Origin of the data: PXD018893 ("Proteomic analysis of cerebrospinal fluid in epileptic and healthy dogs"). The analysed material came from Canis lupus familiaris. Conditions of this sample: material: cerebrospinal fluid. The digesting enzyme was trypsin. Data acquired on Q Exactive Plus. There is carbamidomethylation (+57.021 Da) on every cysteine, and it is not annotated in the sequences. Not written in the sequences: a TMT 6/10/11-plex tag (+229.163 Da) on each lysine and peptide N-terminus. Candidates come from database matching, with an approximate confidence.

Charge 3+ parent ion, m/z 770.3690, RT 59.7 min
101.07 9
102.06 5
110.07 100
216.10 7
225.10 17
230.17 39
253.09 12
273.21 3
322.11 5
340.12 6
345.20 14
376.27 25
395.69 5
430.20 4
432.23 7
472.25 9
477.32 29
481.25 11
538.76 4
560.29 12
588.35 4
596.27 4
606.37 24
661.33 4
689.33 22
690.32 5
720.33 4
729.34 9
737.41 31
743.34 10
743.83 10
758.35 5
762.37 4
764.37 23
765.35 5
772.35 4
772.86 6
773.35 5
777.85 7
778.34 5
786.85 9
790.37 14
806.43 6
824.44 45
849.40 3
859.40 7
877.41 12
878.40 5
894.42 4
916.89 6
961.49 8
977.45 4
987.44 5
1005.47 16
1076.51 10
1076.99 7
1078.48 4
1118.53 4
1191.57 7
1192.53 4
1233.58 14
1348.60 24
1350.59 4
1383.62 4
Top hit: DSQETSQLDDHSMETK
Probability correct: 99%
Not ruled out: nothing close
PTMs: only the fixed ones; Calculated mass: 2308.0895 Da; Precursor mass error: -1.9 ppm; Share of listed intensity explained: 88%; Bonds covered: 15 of 15; Neutral mass: 2308.085 Da; Order not shown by the fragments: none
Peaks accounted for:
376.27	y(1)
477.32	y(2)
606.37	y(3)
737.41	y(4)
824.44	y(5)
961.49	y(6)
481.25	y(6)++
1076.51	y(7)
538.76	y(7)++
1191.57	y(8)
596.27	y(8)++
345.20	b(1)
432.23	b(2)
560.29	b(3)
689.33	b(4)
790.37	b(5)
877.41	b(6)
1005.47	b(7)
1118.53	b(8)
1233.58	b(9)
1348.60	b(10)
743.34	b(11)++
786.85	b(12)++
916.89	b(14)++
588.35	y(3)-H2O
806.43	y(5)-H2O
472.25	y(6)-H2O++
772.35	b(5)-H2O
773.35	b(5)-NH3
859.40	b(6)-H2O
987.44	b(7)-H2O
777.85	b(12)-H2O++
778.34	b(12)-NH3++
764.37	precursor-H2O+++
216.10	int(SQ)
225.10	int(HS)
253.09	int(DH)
322.11	int(DHS-H2O)
340.12	int(DHS)
101.07	imm(Q)
102.06	imm(E)
110.07	imm(H)
230.17	cleaved tag
743.83	b(11)++ 13C